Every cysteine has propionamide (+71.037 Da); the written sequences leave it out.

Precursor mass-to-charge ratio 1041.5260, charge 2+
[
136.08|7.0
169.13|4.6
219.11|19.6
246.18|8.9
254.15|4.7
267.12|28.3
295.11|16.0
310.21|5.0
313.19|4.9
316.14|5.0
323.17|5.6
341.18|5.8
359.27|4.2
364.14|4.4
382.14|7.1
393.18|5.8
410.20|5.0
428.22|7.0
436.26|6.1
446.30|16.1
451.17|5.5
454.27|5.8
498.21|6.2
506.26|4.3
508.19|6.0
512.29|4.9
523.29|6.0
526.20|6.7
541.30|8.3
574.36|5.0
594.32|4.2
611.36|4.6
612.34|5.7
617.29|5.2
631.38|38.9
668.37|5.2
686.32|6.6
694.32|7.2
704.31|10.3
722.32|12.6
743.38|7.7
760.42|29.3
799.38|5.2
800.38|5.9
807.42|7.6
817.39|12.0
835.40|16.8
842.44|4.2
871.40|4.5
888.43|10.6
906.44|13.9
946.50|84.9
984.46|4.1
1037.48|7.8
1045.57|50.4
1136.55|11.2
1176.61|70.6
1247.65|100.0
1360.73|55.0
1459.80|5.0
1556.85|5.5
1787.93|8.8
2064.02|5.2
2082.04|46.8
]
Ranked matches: {"YMSSGPVLAMVWEGQSIVK": "confident"}
Modifications: none; Formula: C94H148N22O27S2; Theoretical neutral mass: 2081.0326 Da; Error: +2.3 ppm; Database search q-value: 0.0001; Species: Dicentrarchus labrax; Neutral mass: 2081.037 Da
Fragment assignments:
Y immonium	136.08
y2	246.18
internal GPV	254.15
a2	267.12
b2	295.11
internal PVL	310.21
internal SGPV	341.18
y3	359.27
b3-H2O	364.14
b3	382.14
y4	446.30
b4-H2O	451.17
b5-H2O	508.19
internal PVLAM	512.29
y9 2+	523.29
b5	526.20
y5	574.36
internal PVLAMV	611.36
y6	631.38
a7	694.32
b7-H2O	704.31
b7	722.32
y7	760.42
b8-H2O	817.39
b8	835.40
y16-NH3 2+	842.44
b9-H2O	888.43
b9	906.44
y8	946.50
b10	1037.48
y9	1045.57
b11	1136.55
y10	1176.61
y11	1247.65
y12	1360.73
y13	1459.80
y14	1556.85
y17	1787.93
prec	2082.04

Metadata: The analysed material came from Dicentrarchus labrax. Experimental condition: run type: pooled QC. Protein digestion was performed with trypsin. The measurements were made on TripleTOF 5600.